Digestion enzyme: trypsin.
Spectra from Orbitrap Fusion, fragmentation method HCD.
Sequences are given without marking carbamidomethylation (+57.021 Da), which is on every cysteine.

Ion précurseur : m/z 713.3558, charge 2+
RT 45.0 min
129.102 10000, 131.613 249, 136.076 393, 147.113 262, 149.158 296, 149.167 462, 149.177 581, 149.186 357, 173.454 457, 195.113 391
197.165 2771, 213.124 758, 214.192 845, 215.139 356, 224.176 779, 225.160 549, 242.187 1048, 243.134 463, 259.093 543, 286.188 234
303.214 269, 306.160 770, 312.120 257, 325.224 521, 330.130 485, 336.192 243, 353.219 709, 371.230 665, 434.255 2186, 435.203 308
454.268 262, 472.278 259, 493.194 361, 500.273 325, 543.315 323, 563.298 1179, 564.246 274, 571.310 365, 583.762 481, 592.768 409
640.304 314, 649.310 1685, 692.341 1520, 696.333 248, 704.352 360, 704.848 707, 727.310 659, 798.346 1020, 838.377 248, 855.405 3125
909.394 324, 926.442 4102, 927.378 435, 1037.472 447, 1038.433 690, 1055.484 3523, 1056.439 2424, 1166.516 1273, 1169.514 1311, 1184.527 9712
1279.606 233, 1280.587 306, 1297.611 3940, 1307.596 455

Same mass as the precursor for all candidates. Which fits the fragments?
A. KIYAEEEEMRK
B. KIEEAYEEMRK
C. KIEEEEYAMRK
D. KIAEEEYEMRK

B

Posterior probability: 99%
What each peak is:
  129.102 y1-H2O
  1184.527 y9
  926.442 y7
  1297.611 y10
  1055.484 y8
  855.405 y6
  434.255 y3
  649.310 y10++
  692.341 y5
  1166.516 y9-H2O
  563.298 y4
  242.187 b2
  214.192 a2
  224.176 b2-H2O
  353.219 b3-H2O
  704.848 p-NH3++
  371.230 b3
  225.160 b2-NH3
  259.093 int EE
  330.130 int EEA
  583.762 y9-H2O++
  243.134 int IE
  1037.472 y8-H2O
  592.768 y9++
  136.076 immonium Y
  571.310 b5
  493.194 int EEAY
  704.352 p-H2O++
  215.139 int IE-CO
  500.273 b4
  543.315 a5
  640.304 b10++
  1280.587 y10-NH3
  303.214 y2
  147.113 y1
  472.278 a4
  312.120 int EEA-H2O
  838.377 y6-NH3
  286.188 y2-NH3
  1279.606 b10